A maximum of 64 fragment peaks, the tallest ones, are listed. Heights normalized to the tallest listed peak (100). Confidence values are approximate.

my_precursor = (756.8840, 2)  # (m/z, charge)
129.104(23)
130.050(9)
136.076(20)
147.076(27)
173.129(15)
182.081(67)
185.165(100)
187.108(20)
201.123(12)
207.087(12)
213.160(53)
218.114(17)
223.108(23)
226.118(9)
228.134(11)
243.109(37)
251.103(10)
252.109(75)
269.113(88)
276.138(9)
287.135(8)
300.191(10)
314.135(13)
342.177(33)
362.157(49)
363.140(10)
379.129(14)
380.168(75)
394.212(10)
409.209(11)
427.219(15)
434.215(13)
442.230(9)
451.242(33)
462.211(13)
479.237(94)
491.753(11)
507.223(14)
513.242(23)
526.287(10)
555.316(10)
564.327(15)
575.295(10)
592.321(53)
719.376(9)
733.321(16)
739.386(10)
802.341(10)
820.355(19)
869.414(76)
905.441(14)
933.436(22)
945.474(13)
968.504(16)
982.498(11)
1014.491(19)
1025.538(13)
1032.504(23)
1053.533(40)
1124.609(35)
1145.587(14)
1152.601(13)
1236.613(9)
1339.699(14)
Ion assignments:
m/z 182.081: y1 +Y
m/z 269.113: y2 +S
m/z 213.160: b2 +LV
m/z 300.191: b3 +S
m/z 719.376: b7
m/z 945.474: b9 +PE
m/z 1032.504: b10 +S
m/z 1145.587: b11 +I
m/z 251.103: y2-H2O
m/z 1236.613: y12-CH4SO
m/z 968.504: b10-CH4SO
m/z 1014.491: b10-H2O
m/z 185.165: a2
m/z 314.135: internal PES
m/z 379.129: internal SSGM[Oxidation]
m/z 427.219: internal PESI
m/z 442.230: internal KPES
m/z 526.287: internal PESIV
m/z 136.076: immonium Y
Sequence: LVSSGM[Oxidation]KPESIVSY
How sure: almost certain
PTMs: oxidation on M6
Chemical formula: C66H109N15O23S
Calculated mass: 1511.7541 Da
Cleavages seen: 8 of 13
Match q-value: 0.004
Protein match: Inositol-3-phosphate synthase (inos-1, G5ED01)
Location: 328-341
Organism: Caenorhabditis elegans
Neutral mass: 1511.753 Da
Order not fixed by the main ion series: L1-V2, S4-K7, P8-E9

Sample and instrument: The sample was taken from Caenorhabditis elegans. Conditions of this sample: strain: syp-4::ha(ie29); gfp::cosa-1(meIs8); genotype: HA-tagged SYP-4, GFP-tagged COSA-1; material: meiotic nuclei from germline; time: young adult (48 hours after L1); medium: peptone-enriched nematode growth medium with E. coli OP50; treatment: bait: anti-HA antibody (SYP-4::HA); extract: anti-HA immunoprecipitation, in-gel digestion. The digest was prepared with chymotrypsin.